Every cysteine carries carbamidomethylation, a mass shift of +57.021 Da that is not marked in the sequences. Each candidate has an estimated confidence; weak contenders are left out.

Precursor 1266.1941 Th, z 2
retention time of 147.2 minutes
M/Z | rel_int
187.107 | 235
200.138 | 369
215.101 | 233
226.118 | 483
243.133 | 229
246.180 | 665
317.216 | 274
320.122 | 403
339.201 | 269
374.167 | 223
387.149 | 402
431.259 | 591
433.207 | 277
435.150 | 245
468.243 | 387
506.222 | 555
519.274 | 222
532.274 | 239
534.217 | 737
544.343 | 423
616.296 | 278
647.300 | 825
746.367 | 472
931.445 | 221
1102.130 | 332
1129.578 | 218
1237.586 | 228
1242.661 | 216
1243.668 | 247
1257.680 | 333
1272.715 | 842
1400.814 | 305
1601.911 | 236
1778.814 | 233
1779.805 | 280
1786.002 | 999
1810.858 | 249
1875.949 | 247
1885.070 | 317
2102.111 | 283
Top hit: DVDGFLVGGASLKPEFIEIINAKV
Estimated confidence: near certain, 99%
PTMs: none; Formula: C117H187N27O35; Precursor mass error: +2.1 ppm; Share of listed intensity explained: 69%; Cleavages seen: 12 of 23; Precursor neutral mass: 2530.374 Da; Residues whose order the peaks leave open: D1-V2, D3-G4, G8-A10, S11-L12, P14-I19, K23-V24
Peak assignments: 187.107 (a2), 200.138 (int AK), 215.101 (b2), 243.133 (int IE), 246.180 (y2), 317.216 (y3), 320.122 (int DGF), 374.167 (int PEF), 387.149 (b4), 431.259 (y4), 433.207 (int DGFL), 506.222 (a5), 534.217 (b5), 544.343 (y5), 616.296 (int PEFIE), 647.300 (b6), 746.367 (b7), 931.445 (b10), 1257.680 (parent-17(2+)), 1272.715 (y11), 1400.814 (y12), 1786.002 (y17), 1885.070 (y18)

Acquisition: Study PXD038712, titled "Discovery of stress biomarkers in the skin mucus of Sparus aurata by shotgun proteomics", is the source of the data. Sample species: Sparus aurata. Recorded for this sample: material: skin mucus; treatment: hypoxia. Protein cleavage by trypsin. Run on Q Exactive.